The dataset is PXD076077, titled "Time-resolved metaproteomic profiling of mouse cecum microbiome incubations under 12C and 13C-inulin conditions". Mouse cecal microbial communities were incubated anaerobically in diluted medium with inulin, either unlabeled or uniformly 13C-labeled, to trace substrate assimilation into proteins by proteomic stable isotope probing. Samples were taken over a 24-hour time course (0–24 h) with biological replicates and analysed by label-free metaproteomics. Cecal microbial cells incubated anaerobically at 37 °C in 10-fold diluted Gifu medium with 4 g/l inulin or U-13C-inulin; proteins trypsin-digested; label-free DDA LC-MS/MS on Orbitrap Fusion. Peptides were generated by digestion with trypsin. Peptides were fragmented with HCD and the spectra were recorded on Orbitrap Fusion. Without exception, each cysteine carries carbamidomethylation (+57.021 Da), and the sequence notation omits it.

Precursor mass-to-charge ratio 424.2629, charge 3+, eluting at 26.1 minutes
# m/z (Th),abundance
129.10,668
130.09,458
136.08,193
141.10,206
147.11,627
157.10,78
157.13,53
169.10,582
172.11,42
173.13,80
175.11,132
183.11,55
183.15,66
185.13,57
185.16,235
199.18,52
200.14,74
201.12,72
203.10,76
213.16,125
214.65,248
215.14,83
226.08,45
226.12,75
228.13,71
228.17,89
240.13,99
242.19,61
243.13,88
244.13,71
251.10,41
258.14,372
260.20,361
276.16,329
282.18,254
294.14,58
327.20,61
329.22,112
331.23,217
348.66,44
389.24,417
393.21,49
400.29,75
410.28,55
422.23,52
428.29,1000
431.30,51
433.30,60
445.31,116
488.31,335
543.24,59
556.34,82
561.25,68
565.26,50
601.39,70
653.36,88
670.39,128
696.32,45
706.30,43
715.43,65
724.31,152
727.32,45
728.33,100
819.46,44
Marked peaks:
ion	m/z
y1	147.11
y2	276.16
y3	389.24
y4	488.31
y5	601.39
y6	715.43
b2	228.17
b3	329.22
b4	428.29
b4++	214.65
b5	556.34
b6	670.39
y1-H2O	129.10
y1-NH3	130.09
y2-H2O	258.14
b4-H2O	410.28
b6-NH3	653.36
a4	400.29
int. VT-CO	173.13
int. VT-H2O	183.11
int. LV-CO	185.16
int. VQ-CO	200.14
int. VT	201.12
int. LV	213.16
int. IE-CO	215.14
int. VQ	228.13
int. IE	243.13
int. NLV	327.20
ID: KVTVQNLVIEK 0.99
Molecular formula: C57H103N15O17
Monoisotopic mass: 1269.7656 Da
Matched intensity: 62%
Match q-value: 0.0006
Precursor neutral mass: 1269.767 Da
Order taken from the database: K1-V2